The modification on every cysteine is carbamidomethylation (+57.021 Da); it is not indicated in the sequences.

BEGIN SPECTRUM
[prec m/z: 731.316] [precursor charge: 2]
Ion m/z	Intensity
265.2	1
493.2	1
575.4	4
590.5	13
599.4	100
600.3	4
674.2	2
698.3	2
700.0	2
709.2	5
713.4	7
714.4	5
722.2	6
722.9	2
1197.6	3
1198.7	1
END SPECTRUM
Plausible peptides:
#1 YTPGSSW(kyn)GESSSGR - outside chance
Neutral mass: 1460.617 Da
Peak annotations: 493.2 is y5+, 1197.6 is y12+, 599.4 is y12++, 265.2 is b2+ +YT, 590.5 is y12-H2O++, 575.4 is b6-H2O+, 722.2 is p-H2O++, 1198.7 is y12+ M+1

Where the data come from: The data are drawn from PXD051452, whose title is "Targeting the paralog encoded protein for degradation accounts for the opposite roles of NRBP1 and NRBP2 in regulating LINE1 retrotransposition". Sample source (organism): Homo sapiens. Recorded for this sample: strain: MCF-7; material: cells; extract: immunoprecipitate, in-gel trypsin digest. Digested with trypsin. The fragment scans are low resolution (about ±0.5 m/z).